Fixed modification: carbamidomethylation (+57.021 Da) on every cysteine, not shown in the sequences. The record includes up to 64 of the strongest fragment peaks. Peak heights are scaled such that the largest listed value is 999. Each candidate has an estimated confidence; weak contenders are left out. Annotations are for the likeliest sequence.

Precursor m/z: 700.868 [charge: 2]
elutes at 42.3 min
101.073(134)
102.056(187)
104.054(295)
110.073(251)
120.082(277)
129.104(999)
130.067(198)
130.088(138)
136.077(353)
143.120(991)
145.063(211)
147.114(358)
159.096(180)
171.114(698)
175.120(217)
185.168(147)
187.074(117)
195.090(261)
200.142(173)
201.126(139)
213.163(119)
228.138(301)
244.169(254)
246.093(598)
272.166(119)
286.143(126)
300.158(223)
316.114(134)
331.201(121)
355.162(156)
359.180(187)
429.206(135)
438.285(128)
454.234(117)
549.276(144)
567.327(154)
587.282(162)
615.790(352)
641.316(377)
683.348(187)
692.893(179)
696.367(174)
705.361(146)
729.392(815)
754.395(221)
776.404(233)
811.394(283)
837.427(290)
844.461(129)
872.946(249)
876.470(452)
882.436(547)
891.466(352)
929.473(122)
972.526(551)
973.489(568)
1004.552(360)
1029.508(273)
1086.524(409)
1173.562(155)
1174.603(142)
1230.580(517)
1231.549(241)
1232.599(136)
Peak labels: 147.114 y1 +K; 549.276 y4 +WSE; 705.361 y6 +GV; 776.404 y7 +A; 972.526 y9 +PV; 171.114 b2 +LG; 300.158 b3 +E; 429.206 b4 +E; 696.367 b7 +PVA; 129.104 y1-H2O; 130.088 y1-NH3; 143.120 a2; 272.166 a3; 228.138 internal VAG; 102.056 imm(E); 159.096 imm(W)
Leading candidate: LGEEPVAGVWSEK
Certainty: 99%
PTMs: none; Share of listed intensity explained: 31%; Cleavages seen: 7 of 12; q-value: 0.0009; Taxon: Homo sapiens; Specificity: one end was not made by the enzyme

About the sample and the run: The sample was prepared from Homo sapiens. Sample details: strain: HK-2; material: cells. Digestion was done with trypsin. The mass spectrometer used was Q Exactive, with HCD as the fragmentation method.